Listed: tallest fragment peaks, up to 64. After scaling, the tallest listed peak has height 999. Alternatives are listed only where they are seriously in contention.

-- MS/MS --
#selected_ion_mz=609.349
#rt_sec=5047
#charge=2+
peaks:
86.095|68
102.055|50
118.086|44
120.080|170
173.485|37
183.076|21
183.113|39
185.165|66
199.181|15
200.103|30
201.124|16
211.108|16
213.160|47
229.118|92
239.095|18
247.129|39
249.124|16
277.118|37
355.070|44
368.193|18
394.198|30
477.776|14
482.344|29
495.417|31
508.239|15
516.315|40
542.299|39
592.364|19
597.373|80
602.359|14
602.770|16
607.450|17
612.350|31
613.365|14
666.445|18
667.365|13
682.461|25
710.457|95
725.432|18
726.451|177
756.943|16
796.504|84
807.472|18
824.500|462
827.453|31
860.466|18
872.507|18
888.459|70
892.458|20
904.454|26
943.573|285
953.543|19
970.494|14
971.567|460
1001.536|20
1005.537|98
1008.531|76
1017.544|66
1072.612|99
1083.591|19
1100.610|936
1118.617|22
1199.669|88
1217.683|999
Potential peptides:
1. VLIRDLNFEV, confident
Modifications: none; Bond coverage: 9 of 9; Source protein: ATP-binding cassette sub-family D member 3 (ABCD3, P28288); Protein positions: 454-463; Observed mass: 1216.683 Da
Assigned peaks: 86.095 (immonium L/I); 102.055 (immonium E); 118.086 (y1); 120.080 (immonium F); 185.165 (a2); 213.160 (b2); 229.118 (y2-H2O); 247.129 (y2); 249.124 (int FE-CO); 277.118 (int FE); 394.198 (y3); 477.776 (b8-NH3++); 482.344 (b4); 508.239 (y4); 542.299 (b9-NH3++); 597.373 (b5); 682.461 (a6); 710.457 (b6); 796.504 (a7); 807.472 (b7-NH3); 824.500 (b7); 892.458 (y7); 943.573 (a8); 971.567 (b8); 1005.537 (y8); 1072.612 (a9); 1083.591 (b9-NH3); 1100.610 (b9); 1118.617 (y9); 1217.683 (p)

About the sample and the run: Sample: Homo sapiens. Sample details: run type: fraction series; strain: SK-N-MC expressing HLA-A*02:01; material: cells; health: Ewing sarcoma; treatment: untreated; extract: HLA class I peptides (bb7.2 immunoprecipitation); fraction: 2. Data were acquired on peptides that had not been treated with a protease. Analysis was carried out on Orbitrap Fusion.